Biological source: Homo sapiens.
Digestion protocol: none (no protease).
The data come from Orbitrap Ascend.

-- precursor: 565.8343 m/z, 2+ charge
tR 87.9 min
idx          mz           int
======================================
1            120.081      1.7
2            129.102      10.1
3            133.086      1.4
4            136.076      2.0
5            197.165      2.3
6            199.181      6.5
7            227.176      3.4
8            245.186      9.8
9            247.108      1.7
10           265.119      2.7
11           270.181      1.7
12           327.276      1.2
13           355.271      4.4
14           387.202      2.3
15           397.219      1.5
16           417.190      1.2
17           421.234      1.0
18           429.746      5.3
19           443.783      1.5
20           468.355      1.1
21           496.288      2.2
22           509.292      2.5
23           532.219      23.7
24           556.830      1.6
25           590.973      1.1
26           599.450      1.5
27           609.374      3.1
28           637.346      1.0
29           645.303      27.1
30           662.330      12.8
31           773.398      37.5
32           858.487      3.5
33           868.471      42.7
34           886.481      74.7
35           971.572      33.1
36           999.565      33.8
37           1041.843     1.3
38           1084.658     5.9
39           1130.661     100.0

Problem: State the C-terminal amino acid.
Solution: Leucine or isoleucine, written L/I.

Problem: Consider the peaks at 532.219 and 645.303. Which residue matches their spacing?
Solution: gap=113.084; residue=leucine or isoleucine (L/I); residue mass=113.084

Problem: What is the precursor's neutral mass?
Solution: 1129.654 Da, from (m/z − 1.00728) × 2.

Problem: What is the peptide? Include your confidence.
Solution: {"RMEDIKILI": "99%"}

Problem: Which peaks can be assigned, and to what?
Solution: 227.176 -> y2-H2O, 245.186 -> y2, 355.271 -> int. IKI, 387.202 -> b6(2+), 417.190 -> b3, 468.355 -> y4-H2O, 532.219 -> b4, 556.830 -> prec-H2O(2+), 599.450 -> y5, 645.303 -> b5, 773.398 -> b6, 858.487 -> a7, 868.471 -> b7-H2O, 886.481 -> b7, 971.572 -> a8, 999.565 -> b8, 1130.661 -> prec